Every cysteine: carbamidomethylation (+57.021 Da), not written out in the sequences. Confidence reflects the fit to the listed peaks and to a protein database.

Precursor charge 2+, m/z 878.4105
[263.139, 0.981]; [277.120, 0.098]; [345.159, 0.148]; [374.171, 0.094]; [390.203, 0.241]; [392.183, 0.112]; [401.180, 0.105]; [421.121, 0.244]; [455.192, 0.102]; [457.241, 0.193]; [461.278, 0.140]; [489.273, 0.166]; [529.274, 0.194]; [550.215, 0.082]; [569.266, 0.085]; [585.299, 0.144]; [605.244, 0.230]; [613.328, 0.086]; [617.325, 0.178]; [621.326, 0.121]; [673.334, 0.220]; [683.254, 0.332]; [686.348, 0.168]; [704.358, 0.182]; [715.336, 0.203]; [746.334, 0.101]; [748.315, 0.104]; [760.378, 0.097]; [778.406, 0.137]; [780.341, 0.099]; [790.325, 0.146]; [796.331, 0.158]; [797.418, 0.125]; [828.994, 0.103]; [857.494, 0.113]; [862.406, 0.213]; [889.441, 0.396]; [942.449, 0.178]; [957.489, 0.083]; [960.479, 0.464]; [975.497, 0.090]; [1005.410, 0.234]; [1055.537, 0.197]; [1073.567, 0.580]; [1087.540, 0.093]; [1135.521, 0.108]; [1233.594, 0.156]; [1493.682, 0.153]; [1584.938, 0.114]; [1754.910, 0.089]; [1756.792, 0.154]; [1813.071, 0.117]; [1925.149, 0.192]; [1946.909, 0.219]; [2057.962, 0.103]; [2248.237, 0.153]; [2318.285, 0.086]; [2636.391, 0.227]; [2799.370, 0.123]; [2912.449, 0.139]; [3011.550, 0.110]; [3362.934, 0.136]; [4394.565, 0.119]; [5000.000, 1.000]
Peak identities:
y5: 529.274
y7: 715.336
y8: 862.406
y9: 975.497
y10: 1135.521
y12^2: 673.334
b6: 621.326
y9-H2O: 957.489
Possible sequences:
#1 [-17.0265]-QLGEPICLFGEGPAER, good
Mods: cyclisation to pyroglutamate on the N-terminus
Elemental formula: C77H118N20O25S
Precursor error: -13.3 ppm
Residues whose order the peaks leave open: Q1-E4, P5-I6, G10-E11, G12-R16

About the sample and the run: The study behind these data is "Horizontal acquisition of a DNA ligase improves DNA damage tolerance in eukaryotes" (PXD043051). Taxonomy: Adineta vaga. The sample was digested using trypsin. Spectrometer: timsTOF Pro.